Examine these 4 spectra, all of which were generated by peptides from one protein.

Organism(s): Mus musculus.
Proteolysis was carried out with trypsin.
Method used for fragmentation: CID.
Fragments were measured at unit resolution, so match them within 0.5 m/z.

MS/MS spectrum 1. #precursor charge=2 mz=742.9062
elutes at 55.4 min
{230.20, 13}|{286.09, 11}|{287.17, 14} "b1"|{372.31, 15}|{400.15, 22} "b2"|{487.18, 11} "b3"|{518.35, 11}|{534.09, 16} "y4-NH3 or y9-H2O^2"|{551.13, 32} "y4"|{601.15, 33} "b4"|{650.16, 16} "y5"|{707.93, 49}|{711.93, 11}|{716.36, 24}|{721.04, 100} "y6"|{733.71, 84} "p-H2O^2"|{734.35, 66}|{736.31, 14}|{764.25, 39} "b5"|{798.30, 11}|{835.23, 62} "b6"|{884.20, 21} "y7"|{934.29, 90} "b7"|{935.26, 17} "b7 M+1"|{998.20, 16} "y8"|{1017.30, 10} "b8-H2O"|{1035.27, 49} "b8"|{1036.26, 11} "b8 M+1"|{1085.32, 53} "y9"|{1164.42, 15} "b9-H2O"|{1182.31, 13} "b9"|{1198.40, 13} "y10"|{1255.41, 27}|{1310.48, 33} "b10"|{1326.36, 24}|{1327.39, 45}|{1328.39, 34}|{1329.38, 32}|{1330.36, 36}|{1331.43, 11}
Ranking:
1) (+229.16)-GLSNYAVTFQR (0.99)

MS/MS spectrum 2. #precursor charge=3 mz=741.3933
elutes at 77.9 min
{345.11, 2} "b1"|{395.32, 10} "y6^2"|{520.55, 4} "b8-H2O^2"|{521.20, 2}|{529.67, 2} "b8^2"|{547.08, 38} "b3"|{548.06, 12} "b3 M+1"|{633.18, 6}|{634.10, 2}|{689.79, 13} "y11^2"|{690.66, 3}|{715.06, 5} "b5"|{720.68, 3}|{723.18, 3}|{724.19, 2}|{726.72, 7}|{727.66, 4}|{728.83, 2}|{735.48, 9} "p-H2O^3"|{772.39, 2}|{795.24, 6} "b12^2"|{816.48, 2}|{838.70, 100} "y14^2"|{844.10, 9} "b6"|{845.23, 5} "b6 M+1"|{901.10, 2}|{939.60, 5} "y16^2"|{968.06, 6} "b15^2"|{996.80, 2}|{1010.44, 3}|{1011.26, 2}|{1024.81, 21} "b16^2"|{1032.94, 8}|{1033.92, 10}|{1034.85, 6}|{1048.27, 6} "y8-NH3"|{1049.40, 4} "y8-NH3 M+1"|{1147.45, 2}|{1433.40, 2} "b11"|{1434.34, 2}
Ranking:
1) (+229.16)-DSDPAELTVFERPTFLR (0.99)

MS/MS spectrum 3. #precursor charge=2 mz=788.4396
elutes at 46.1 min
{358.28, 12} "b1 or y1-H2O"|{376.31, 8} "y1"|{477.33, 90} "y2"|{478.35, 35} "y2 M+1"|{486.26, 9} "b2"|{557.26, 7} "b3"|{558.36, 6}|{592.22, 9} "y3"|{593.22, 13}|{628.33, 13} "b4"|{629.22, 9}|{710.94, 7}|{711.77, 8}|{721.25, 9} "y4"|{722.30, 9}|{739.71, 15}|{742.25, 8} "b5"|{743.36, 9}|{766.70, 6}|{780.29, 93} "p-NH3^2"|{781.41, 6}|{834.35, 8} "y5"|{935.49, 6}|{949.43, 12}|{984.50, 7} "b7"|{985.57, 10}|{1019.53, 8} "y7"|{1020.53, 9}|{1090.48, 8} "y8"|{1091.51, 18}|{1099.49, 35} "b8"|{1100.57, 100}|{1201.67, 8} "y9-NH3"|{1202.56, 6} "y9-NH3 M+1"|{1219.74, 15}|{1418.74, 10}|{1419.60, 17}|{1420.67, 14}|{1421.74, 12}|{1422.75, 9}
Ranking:
1) (+229.16)-QQAANLEDTK(+229.16) (0.99)

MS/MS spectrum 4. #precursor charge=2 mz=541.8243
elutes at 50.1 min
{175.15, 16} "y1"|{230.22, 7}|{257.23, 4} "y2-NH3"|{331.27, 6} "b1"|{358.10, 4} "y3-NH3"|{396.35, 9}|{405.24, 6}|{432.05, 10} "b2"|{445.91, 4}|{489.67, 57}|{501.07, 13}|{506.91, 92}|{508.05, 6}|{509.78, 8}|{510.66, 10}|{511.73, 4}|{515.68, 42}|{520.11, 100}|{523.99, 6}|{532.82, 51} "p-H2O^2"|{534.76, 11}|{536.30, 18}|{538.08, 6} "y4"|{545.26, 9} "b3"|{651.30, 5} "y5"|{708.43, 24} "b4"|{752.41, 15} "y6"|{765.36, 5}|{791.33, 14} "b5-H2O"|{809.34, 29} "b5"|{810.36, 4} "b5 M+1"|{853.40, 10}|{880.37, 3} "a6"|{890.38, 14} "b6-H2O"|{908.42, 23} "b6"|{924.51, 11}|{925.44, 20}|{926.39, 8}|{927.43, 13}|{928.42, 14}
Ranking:
1) (+229.16)-TTLYTVR (0.99)

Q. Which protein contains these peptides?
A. Roundabout homolog 2 (Robo2, Q7TPD3).

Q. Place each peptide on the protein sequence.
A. DSDPAELTVFERPTFLR (213-229), TTLYTVR (581-587), GLSNYAVTFQR (893-903), QQAANLEDTK (1355-1364).

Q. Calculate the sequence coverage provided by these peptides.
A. Out of 1470 residues, 45; that is 3%.